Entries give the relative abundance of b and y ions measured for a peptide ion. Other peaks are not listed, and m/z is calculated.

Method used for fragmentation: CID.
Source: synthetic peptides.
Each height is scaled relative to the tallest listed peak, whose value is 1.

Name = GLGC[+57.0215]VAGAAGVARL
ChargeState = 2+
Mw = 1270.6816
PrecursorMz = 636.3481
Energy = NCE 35
m/z	relative abundance	label
228.134	0.030	b3+
288.203	0.100	y2+
359.240	0.300	y3+
388.165	0.090	b4+
442.769	0.010	y10++
458.309	0.110	y4+
487.233	0.270	b5+
515.330	0.520	y5+
522.785	0.120	y11++
551.295	0.120	y12++
558.270	0.330	b6+
570.801	1.000	b13++
586.367	0.410	y6+
607.837	0.040	y13++
615.292	0.090	b7+
657.404	0.160	y7+
686.329	0.150	b8+
714.426	0.860	y8+
757.366	0.230	b9+
785.463	0.900	y9+
814.388	0.060	b10+
884.531	0.270	y10+
913.456	0.230	b11+
984.493	0.100	b12+
1044.562	0.020	y11+
1101.583	0.040	y12+

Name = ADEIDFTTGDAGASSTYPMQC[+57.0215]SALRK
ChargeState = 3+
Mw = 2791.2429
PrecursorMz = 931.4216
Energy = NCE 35
m/z	relative abundance	label
287.687	0.020	y5++
316.114	0.040	b3+
429.198	0.060	b4+
431.732	0.010	y7++
487.335	0.010	y4+
497.252	0.010	y8++
544.225	0.050	b5+
545.778	0.180	y9++
574.367	0.030	y5+
627.310	0.080	y10++
677.834	0.020	y11++
691.293	0.100	b6+
721.350	0.020	y12++
734.398	0.030	y6+
764.866	0.060	y13++
792.341	0.090	b7+
800.385	0.090	y14++
828.895	0.200	y15++
862.456	0.020	y7+
864.414	0.210	y16++
893.389	0.090	b8+
921.927	0.050	y17++
950.410	0.530	b9+
993.497	0.020	y8+
1000.962	0.570	y19++
1051.486	0.800	y20++
1065.437	0.030	b10+
1090.550	0.050	y9+
1125.020	0.440	y21++
1136.474	0.030	b11+
1182.533	1.000	y22++
1193.496	0.040	b12+
1239.075	0.070	y23++
1253.613	0.050	y10+
1264.533	0.020	b13+
1303.597	0.040	y24++
1323.576	0.030	b25++
1351.565	0.020	b14+
1354.661	0.020	y11+
1361.110	0.010	y25++
1702.708	0.020	b17+

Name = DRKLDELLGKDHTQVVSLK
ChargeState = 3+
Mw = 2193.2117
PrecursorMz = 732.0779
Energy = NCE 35
m/z	relative abundance	label
260.197	0.089	y2+
272.135	0.022	b2+
314.674	0.044	b5++
347.229	0.244	y3+
400.230	0.067	b3+
435.738	0.089	b7++
446.297	0.111	y4+
456.269	0.244	y8++
492.280	0.067	b8++
513.314	0.311	b4+
520.790	0.067	b9++
545.366	0.111	y5+
577.830	0.156	y10++
584.838	0.356	b10++
606.341	0.356	y11++
628.341	0.622	b5+
642.351	0.467	b11++
662.883	0.222	y12++
673.424	0.356	y6+
710.881	0.667	b12++
719.425	0.645	y13++
757.384	0.200	b6+
761.405	0.222	b13++
774.472	0.467	y7+
783.946	0.600	y14++
825.434	0.156	b14++
841.460	0.289	y15++
870.468	0.200	b7+
874.968	0.178	b15++
898.002	0.222	y16++
911.531	0.511	y8+
924.502	0.645	b16++
962.049	0.267	y17++
968.018	0.267	b17++
983.552	0.356	b8+
1024.560	1.000	b18++
1026.558	0.444	y9+
1040.100	0.044	y18++
1040.573	0.222	b9+
1154.653	0.067	y10+
1168.668	0.133	b10+
1211.674	0.133	y11+
1283.695	0.089	b11+
1324.758	0.022	y12+

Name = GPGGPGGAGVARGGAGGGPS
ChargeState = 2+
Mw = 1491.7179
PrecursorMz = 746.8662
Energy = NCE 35
m/z	relative abundance	label
260.124	0.030	y3+
269.124	0.050	b4+
317.146	0.020	y4+
366.177	0.030	b5+
374.167	0.080	y5+
423.199	0.090	b6+
445.204	0.060	y6+
467.746	0.010	b12++
480.220	0.050	b7+
496.257	0.020	b13++
502.226	0.050	y7+
507.260	0.010	y13++
524.768	0.020	b14++
535.771	0.040	y14++
551.257	0.120	b8+
559.247	0.180	y8+
560.286	0.080	b15++
564.281	0.030	y15++
588.797	0.060	b16++
608.279	0.110	b9+
612.808	1.000	y16++
617.308	0.150	b17++
641.318	0.400	y17++
645.819	0.250	b18++
669.829	0.260	y18++
694.345	0.310	b19++
707.347	0.070	b10+
715.348	0.280	y9+
718.355	0.220	y19++
778.384	0.040	b11+
786.385	0.620	y10+
885.454	0.150	y11+
934.485	0.270	b12+
942.475	0.870	y12+
991.507	0.090	b13+
1013.512	0.290	y13+
1048.528	0.090	b14+
1070.534	0.300	y14+
1119.565	0.240	b15+
1127.555	0.100	y15+
1176.587	0.080	b16+
1224.608	0.230	y16+
1233.608	0.090	b17+
1281.629	0.040	y17+
1290.630	0.170	b18+
1338.651	0.110	y18+

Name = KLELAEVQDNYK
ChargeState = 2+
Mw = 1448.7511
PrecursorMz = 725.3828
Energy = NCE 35
m/z	relative abundance	label
242.186	0.063	b2+
310.176	0.111	y2+
371.229	0.111	b3+
424.219	0.333	y3+
456.263	0.063	b8++
484.313	0.206	b4+
513.777	0.016	b9++
539.246	0.270	y4+
540.272	0.079	y9++
555.350	0.254	b5+
570.798	0.032	b10++
604.793	0.048	y10++
652.330	0.206	b11++
661.335	0.175	y11++
667.305	0.460	y5+
684.393	0.444	b6+
766.373	0.476	y6+
783.461	0.333	b7+
895.416	0.714	y7+
911.520	0.254	b8+
966.453	1.000	y8+
1026.547	0.492	b9+
1079.537	0.571	y9+
1140.589	0.143	b10+
1208.579	0.730	y10+
1303.653	0.286	b11+
1321.663	0.508	y11+